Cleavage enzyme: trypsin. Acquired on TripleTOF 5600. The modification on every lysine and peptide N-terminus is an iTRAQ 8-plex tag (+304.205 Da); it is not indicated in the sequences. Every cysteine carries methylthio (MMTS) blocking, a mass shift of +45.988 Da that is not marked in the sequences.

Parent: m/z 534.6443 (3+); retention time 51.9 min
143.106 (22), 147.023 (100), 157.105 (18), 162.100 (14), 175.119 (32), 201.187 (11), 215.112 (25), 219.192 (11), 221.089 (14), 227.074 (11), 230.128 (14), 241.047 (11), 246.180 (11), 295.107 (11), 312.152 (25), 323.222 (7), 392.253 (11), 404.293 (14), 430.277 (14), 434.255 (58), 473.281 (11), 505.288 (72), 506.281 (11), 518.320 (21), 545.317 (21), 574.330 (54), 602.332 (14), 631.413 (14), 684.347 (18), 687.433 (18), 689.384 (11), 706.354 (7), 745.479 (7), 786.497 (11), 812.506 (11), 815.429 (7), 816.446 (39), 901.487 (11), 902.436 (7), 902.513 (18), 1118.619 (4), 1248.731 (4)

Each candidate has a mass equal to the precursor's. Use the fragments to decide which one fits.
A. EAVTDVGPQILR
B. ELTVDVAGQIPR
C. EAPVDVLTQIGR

Best fit: C
How many b and y ions match? 3 for A, 2 for B and 6 for C.

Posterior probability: 0.99
Interpreted peaks: 505.288 is b2, 434.255 is b1, 574.330 is y5, 816.446 is b5, 175.119 is y1, 312.152 is int. PVD, 215.112 is y2-NH3, 473.281 is y4